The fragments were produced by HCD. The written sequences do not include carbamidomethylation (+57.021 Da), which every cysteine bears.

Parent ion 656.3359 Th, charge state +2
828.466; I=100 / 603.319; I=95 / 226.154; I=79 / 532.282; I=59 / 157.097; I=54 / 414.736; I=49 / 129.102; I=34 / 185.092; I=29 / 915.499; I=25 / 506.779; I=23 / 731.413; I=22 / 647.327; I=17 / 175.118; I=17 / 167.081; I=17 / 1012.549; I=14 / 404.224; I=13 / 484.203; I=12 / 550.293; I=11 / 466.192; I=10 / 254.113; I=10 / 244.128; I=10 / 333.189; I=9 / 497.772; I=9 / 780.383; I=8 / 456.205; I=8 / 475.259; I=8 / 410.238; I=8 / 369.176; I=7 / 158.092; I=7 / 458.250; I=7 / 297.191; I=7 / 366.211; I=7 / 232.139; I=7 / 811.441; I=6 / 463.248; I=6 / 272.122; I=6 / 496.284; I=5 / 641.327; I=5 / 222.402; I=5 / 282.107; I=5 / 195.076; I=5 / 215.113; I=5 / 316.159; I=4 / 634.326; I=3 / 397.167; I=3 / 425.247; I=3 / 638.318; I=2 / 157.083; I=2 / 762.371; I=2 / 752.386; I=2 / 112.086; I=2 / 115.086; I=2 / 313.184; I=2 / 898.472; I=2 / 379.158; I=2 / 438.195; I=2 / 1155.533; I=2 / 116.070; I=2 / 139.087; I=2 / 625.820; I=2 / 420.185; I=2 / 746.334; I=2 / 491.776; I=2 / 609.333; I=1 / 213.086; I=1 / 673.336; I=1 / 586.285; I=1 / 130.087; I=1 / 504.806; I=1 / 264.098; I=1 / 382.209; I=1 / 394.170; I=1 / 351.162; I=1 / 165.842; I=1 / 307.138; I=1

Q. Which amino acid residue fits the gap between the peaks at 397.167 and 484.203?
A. It works out to 87.036, which fits serine (S) (residue mass 87.032).

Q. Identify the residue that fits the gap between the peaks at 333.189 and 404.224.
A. The gap comes to 71.035. The residue that fits is alanine (A), residue mass 71.037.

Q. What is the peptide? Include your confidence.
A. [Gln->pyro-Glu]-QTSPSPKAGAATGR
Posterior probability: 99%

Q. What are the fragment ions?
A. 112.086 is R-NH3 immonium | 158.092 is y1-NH3 | 175.118 is y1 | 185.092 is a2 | 195.076 is b2-H2O | 213.086 is b2 | 215.113 is y2-NH3 | 226.154 is int(PK) | 232.139 is y2 | 244.128 is int(AAT) | 272.122 is a3 | 282.107 is b3-H2O | 297.191 is int(PKA) | 313.184 is int(SPK) | 316.159 is y3-NH3 | 333.189 is y3 | 366.211 is y8^2 | 369.176 is a4 | 379.158 is b4-H2O | 397.167 is b4 | 404.224 is y4 | 410.238 is int(PSPK) | 414.736 is y9^2 | 425.247 is int(PKAGA) | 456.205 is a5 | 458.250 is y10^2 | 466.192 is b5-H2O | 475.259 is y5 | 484.203 is b5 | 496.284 is int(PKAGAA) | 497.772 is y11-H2O^2 | 506.779 is y11^2 | 532.282 is y6 | 550.293 is y12^2 | 603.319 is y7 | 647.327 is p-H2O^2 | 731.413 is y8 | 752.386 is a8 | 762.371 is b8-H2O | 780.383 is b8 | 811.441 is y9-NH3 | 828.466 is y9 | 898.472 is y10-NH3 | 915.499 is y10 | 1012.549 is y11